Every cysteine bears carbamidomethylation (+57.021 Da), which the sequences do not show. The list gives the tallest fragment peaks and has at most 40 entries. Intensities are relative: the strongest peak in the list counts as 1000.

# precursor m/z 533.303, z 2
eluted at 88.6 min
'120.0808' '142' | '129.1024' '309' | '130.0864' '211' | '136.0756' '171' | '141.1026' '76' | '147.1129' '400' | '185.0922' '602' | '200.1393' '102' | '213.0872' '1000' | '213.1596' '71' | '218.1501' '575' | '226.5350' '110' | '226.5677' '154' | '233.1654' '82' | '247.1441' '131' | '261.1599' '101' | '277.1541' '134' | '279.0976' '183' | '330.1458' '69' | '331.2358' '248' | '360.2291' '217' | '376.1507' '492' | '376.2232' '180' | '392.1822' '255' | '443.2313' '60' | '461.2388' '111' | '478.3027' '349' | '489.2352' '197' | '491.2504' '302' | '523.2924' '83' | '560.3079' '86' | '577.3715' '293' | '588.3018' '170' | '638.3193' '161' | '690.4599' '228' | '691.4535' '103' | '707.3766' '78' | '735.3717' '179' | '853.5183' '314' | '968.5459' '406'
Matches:
#1 PDYLVFIAK (secure, 99%)
Monoisotopic mass: 1064.5906 Da; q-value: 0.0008; Termini: one end was not made by the enzyme
Annotated peaks: 147.1129: y1 +K, 218.1501: y2 +A, 331.2358: y3 +I, 478.3027: y4 +F, 577.3715: y5 +V, 690.4599: y6 +L, 853.5183: y7 +Y, 968.5459: y8 +D, 213.0872: b2 +PD, 376.1507: b3 +Y, 489.2352: b4 +L, 588.3018: b5 +V, 735.3717: b6 +F, 129.1024: y1-H2O, 130.0864: y1-NH3, 200.1393: y2-H2O, 185.0922: a2, 461.2388: a4, 560.3079: a5, 707.3766: a6, 213.1596: internal LV, 233.1654: internal FI-CO, 247.1441: internal VF, 261.1599: internal FI, 277.1541: internal YL, 279.0976: internal DY, 360.2291: internal LVF, 376.2232: internal YLV, 392.1822: internal DYL, 491.2504: internal DYLV, 523.2924: internal YLVF, 120.0808: imm F, 136.0756: imm Y

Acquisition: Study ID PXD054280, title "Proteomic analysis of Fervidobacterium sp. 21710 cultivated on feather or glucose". Recorded for this sample: organism: Fervidobacterium sp; strain: DSM 21710; genome: CP126500. Protein cleavage by trypsin. The data come from Orbitrap Exploris 480.